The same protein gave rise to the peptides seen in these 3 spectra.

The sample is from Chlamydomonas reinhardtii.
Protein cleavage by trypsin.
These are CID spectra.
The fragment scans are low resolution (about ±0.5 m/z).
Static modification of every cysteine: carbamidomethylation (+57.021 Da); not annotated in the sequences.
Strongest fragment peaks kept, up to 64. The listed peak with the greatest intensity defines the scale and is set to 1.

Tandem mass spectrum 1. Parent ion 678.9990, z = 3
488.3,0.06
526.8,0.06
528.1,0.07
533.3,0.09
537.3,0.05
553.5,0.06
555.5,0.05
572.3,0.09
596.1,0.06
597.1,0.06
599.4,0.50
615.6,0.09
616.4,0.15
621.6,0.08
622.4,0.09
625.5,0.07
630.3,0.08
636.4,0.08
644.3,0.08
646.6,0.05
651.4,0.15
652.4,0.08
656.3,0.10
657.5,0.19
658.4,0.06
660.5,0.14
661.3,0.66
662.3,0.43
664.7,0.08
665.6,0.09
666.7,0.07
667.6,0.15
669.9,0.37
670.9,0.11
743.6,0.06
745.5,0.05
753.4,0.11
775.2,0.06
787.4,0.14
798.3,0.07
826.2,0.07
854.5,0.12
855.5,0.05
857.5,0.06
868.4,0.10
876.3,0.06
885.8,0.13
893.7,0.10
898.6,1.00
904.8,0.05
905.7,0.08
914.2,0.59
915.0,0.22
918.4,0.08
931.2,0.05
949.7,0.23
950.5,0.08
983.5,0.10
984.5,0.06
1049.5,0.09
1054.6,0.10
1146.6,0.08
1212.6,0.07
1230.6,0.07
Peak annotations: 488.3: y4 | 616.4: y5 +Q | 753.4: y6 +H | 854.5: y7 +T | 983.5: y8 +E | 1054.6: y9 +A | 885.8: y16++ | 914.2: y17++ +G | 949.7: y18++ +A | 868.4: b9 | 526.8: b11++ +LA | 931.2: b18++ | 533.3: b6-H2O or y14-H2O+++ | 855.5: y7 iso1 | 984.5: y8 iso1
Proposed peptide: HAGGPMEMGLAETHQTLVR
Confidence in the match: 99%

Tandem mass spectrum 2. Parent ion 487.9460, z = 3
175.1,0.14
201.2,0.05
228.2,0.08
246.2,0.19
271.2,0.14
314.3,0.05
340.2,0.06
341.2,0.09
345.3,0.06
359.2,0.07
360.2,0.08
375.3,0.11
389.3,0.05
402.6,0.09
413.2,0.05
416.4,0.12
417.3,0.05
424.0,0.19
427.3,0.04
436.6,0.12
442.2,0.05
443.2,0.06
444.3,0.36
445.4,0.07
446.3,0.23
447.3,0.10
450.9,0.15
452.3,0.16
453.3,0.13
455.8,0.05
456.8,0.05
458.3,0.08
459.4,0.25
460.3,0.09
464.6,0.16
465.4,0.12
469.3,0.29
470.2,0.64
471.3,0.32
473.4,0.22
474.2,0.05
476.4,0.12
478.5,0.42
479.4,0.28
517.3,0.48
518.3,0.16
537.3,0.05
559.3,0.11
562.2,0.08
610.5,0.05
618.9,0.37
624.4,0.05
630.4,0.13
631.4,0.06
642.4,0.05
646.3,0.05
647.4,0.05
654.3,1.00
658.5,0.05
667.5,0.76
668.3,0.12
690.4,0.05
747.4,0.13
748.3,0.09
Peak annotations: 175.1: y1 +R | 375.3: y3 +SL | 446.3: y4 +A | 630.4: y6 +LA | 537.3: y9++ +KEW | 618.9: y10++ +Y | 667.5: y11++ +P | 389.3: b3 +KPY | 646.3: b5 +KE | 271.2: y2-NH3 | 473.4: y8++ or b7++ | 517.3: y5 or b4 | 447.3: y4 iso1 | 631.4: y6 iso1
Proposed peptide: KPYKEWLAASLR
Confidence in the match: 99%

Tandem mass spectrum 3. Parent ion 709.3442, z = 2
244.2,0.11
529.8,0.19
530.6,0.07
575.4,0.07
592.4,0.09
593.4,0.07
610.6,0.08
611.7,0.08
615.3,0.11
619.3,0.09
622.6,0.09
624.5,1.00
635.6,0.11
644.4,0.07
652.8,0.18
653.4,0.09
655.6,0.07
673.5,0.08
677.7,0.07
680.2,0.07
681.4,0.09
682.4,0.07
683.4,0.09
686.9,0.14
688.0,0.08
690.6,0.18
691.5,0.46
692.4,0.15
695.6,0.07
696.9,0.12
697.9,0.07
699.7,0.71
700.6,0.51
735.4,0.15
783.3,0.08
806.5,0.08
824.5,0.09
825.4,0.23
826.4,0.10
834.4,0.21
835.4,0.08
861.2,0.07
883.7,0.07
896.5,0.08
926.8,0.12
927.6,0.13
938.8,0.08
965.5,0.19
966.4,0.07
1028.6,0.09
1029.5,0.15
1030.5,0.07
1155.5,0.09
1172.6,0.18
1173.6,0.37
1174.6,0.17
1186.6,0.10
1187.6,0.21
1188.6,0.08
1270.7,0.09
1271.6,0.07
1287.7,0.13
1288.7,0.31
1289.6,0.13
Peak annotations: 575.4: y5 | 735.4: y6 +C | 834.4: y7 +V | 965.5: y8 +M | 624.5: y11++ +PGQ | 652.8: y12++ +G | 683.4: b7 | 1029.5: b10 +CAD | 825.4: b8-H2O | 896.5: b9-H2O | 826.4: b8-H2O iso1 | 835.4: y7 iso1 | 966.4: y8 iso1 | 1030.5: b10 iso1
Proposed peptide: LGPGQMVCADLEK
Confidence in the match: 99%

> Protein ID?
glutamate synthase (ferredoxin) (CHLRE_12g514050v5, A0A2K3D3L7).